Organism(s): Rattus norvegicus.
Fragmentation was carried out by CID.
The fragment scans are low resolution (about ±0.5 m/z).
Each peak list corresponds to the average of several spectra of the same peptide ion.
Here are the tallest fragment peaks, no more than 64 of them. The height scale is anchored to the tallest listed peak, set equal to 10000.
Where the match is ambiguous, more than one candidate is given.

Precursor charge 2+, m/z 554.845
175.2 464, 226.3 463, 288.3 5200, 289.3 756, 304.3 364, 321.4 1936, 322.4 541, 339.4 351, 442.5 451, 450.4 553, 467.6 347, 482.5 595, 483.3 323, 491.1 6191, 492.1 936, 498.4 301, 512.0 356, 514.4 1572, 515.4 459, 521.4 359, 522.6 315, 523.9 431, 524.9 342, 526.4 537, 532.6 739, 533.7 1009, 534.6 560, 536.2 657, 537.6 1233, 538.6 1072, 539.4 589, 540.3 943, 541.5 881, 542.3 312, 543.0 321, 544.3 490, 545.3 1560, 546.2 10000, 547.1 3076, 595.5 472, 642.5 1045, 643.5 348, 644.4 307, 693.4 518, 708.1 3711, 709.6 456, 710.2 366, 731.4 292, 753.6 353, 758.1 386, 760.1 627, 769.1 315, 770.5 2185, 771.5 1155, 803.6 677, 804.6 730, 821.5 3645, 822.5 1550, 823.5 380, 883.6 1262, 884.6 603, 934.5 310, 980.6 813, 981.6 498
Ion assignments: 175.2 is y1, 226.3 is b2, 288.3 is y2, 321.4 is b3-H2O, 339.4 is b3, 450.4 is b4-NH3, 491.1 is y8^2+, 514.4 is y4, 515.4 is y4 isotope, 546.2 is parent-H2O^2+, 595.5 is b5, 642.5 is y5, 643.5 is y5 isotope, 770.5 is y6, 771.5 is y6 isotope, 803.6 is b7-H2O, 804.6 is b7-NH3, 821.5 is b7, 822.5 is b7 isotope, 883.6 is y7, 884.6 is y7 isotope, 980.6 is y8, 981.6 is y8 isotope
Best match: KPLQKPEIR (0.99)
PTMs: none
Elemental formula: C50H89N15O13
Monoisotopic mass: 1107.6764 Da
Explained intensity: 60%
Protein: Hepatic triacylglycerol lipase (Lipc, P07867)
Residues the ladder does not order: P6-E7